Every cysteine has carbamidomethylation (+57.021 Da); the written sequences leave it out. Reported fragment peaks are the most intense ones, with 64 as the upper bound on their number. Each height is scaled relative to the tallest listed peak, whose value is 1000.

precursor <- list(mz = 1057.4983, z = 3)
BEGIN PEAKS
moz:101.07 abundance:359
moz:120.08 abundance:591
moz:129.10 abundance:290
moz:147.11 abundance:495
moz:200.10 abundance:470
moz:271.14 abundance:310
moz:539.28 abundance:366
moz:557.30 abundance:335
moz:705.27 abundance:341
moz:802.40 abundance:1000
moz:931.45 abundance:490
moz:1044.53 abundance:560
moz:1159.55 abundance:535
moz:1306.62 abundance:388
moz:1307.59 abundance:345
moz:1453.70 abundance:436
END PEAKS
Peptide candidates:
  EKGLEPSEFEDSVAQAFFDLENGNQELK: very likely, 90%
PTMs: none; Molecular formula: C139H208N34O51; Calculated monoisotopic mass: 3169.4728 Da; Explained intensity: 100%; Cleavages seen: 8 of 27; Observed mass: 3169.473 Da; Residues whose order the peaks leave open: E1-E5, P6-A16, N22-L27
Labelled peaks:
* 101.07 = immonium Q
* 120.08 = immonium F
* 129.10 = y1-H2O
* 147.11 = y1
* 200.10 = internal-AQ
* 271.14 = internal-AQA
* 539.28 = b5-H2O
* 557.30 = b5
* 705.27 = internal-PSEFED
* 802.40 = y7
* 931.45 = y8
* 1044.53 = y9
* 1159.55 = y10
* 1306.62 = y11
* 1307.59 = y23²⁺
* 1453.70 = y12

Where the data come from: Peptides were generated by digestion with trypsin. Measured on Q Exactive.